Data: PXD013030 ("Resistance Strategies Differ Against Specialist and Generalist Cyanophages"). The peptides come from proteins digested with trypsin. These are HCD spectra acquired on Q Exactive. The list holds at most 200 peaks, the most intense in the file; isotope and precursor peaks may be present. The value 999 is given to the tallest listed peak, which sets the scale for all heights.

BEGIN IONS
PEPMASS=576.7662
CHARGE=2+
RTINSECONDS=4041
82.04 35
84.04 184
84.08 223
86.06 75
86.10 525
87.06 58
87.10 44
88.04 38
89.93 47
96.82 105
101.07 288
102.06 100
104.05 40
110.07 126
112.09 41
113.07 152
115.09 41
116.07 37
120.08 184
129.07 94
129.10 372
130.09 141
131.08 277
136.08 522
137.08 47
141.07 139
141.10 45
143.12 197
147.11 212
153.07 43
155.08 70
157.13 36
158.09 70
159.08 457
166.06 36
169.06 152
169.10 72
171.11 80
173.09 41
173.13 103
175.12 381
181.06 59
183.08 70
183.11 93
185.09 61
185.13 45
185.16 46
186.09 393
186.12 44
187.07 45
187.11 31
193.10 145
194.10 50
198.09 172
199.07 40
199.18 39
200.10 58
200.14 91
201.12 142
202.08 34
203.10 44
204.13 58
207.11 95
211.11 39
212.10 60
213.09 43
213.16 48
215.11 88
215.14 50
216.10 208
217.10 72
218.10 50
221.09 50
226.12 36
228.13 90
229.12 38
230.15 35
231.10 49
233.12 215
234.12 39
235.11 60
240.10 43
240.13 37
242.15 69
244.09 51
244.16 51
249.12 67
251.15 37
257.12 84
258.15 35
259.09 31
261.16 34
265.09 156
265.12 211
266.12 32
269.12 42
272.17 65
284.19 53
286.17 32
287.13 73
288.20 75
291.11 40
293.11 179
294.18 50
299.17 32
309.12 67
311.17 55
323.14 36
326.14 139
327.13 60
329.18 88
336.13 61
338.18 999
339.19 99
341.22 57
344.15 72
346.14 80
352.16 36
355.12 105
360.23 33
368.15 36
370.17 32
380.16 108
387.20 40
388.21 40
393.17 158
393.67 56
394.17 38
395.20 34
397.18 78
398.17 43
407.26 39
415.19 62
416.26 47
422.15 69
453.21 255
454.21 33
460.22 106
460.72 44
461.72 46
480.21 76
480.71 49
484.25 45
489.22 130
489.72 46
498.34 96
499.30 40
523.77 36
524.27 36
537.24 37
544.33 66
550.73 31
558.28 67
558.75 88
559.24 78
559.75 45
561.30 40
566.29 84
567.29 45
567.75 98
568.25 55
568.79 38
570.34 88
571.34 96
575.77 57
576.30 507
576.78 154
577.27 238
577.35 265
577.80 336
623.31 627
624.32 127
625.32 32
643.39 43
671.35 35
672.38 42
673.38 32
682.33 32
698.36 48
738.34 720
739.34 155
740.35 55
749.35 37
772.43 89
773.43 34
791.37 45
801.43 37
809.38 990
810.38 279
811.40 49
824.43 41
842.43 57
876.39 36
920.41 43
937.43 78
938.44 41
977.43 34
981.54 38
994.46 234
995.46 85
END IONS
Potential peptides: {"GTGQADGLDYR": "confident, 99%"}
Mods: none
Precursor error: -2.5 ppm
Matched intensity: 49%
Bond coverage: 9 of 10
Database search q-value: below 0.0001
Neutral mass: 1151.518 Da
Order not fixed by the main ion series: G1-T2
Ions assigned: 84.04 immonium Q-NH3 | 86.10 immonium L/I | 87.10 immonium L/I+i | 88.04 immonium D | 101.07 immonium Q | 112.09 immonium R-NH3 | 131.08 a2 | 136.08 immonium Y | 137.08 immonium Y+i | 141.07 b2-H2O | 143.12 int(GL-CO) | 158.09 y1-NH3 | 159.08 b2 | 171.11 int(GL) | 175.12 y1 | 186.09 int(GQ) | 187.07 int(AD) | 198.09 b3-H2O | 200.10 int(QA) | 201.12 int(LD-CO) | 216.10 b3 | 217.10 b3+i | 229.12 int(LD) | 244.09 int(ADG) | 257.12 int(GQA) | 269.12 int(TGQ-H2O) | 287.13 int(TGQ) | 326.14 b4-H2O | 327.13 b4-NH3 | 338.18 y2 | 339.19 y2+i | 344.15 b4 | 397.18 b5-H2O | 398.17 b5-NH3 | 415.19 b5 | 453.21 y3 | 460.22 y8-H2O^2 | 460.72 y8-H2O^2+i | 489.22 y9-NH3^2 | 489.72 y9-NH3^2+i | 566.29 y4 | 623.31 y5 | 624.32 y5+i | 625.32 y5+2i | 738.34 y6 | 739.34 y6+i | 791.37 y7-H2O | 809.38 y7 | 810.38 y7+i | 920.41 y8-NH3 | 937.43 y8 | 938.44 y8+i | 977.43 y9-NH3 | 994.46 y9 | 995.46 y9+i